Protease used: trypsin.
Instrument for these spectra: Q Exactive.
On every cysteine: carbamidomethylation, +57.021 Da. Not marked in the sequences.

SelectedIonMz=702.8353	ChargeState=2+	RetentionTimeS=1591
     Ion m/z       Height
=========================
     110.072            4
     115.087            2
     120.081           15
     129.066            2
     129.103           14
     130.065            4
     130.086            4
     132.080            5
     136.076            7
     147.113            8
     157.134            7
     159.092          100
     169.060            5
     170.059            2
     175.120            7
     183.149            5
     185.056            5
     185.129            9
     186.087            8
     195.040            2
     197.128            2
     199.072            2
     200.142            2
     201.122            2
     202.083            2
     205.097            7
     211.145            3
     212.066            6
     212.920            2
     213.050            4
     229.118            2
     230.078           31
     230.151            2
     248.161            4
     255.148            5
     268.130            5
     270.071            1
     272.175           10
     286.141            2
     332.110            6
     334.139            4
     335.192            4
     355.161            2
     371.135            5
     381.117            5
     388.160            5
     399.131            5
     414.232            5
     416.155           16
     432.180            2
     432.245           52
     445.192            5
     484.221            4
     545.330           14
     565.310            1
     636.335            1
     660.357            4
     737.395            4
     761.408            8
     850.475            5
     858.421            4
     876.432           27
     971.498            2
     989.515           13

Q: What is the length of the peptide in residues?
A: Its length is 12 residues.

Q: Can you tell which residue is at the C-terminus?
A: Lysine, written K.

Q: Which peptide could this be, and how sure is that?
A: DNWIDTDLPSTK [very high]

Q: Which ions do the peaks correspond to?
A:
y1-H2O	129.103
y1-NH3	130.086
y1	147.113
W immonium	159.092
int. LP-CO	183.149
int. ID-CO	201.122
a2	202.083
int. LP	211.145
b2-H2O	212.066
b2-NH3	213.050
int. ID	229.118
b2	230.078
y2-H2O	230.151
y2	248.161
int. PST-H2O	268.130
int. PST	286.141
int. DTD	332.110
y3	335.192
a3	388.160
b3-NH3	399.131
y4-H2O	414.232
b3	416.155
y4	432.245
int. IDTD	445.192
y5	545.330
y6	660.357
y7	761.408
y8-H2O	858.421
y8	876.432
y9-H2O	971.498
y9	989.515

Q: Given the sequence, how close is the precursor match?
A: With a calculated m/z of 702.8357, the error comes to -0.6 ppm.